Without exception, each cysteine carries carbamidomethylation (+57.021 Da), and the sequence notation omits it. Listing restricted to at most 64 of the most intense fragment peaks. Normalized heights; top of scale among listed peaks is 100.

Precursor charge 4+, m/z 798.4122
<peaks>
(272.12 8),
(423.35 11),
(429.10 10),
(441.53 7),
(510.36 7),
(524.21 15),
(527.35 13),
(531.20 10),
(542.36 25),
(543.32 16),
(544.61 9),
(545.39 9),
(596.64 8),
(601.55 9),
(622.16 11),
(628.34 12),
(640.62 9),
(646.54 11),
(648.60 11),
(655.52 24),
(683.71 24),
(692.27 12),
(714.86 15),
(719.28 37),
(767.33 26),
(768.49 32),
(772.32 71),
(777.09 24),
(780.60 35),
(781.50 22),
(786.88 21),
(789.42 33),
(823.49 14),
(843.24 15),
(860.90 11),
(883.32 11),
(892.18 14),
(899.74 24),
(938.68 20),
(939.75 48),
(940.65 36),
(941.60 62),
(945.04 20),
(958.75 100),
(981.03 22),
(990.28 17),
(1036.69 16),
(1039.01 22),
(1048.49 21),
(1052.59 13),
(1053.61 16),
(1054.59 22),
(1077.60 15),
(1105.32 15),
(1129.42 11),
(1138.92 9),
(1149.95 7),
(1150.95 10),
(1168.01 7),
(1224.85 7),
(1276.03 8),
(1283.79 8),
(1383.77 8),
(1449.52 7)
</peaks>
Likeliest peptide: no reliable match

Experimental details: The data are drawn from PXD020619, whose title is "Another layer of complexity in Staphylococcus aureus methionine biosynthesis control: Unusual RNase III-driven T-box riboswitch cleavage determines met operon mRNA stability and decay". Sample source (organism): Staphylococcus aureus subsp. aureus str. Newman. Experimental condition: strain: Newman; material: cells; medium: chemically defined medium without methionine; treatment: methionine addition after methionine deprivation; dose: 10 mM methionine. Protein digestion was performed with trypsin. Fragment masses are of low resolution, good to about 0.5 m/z.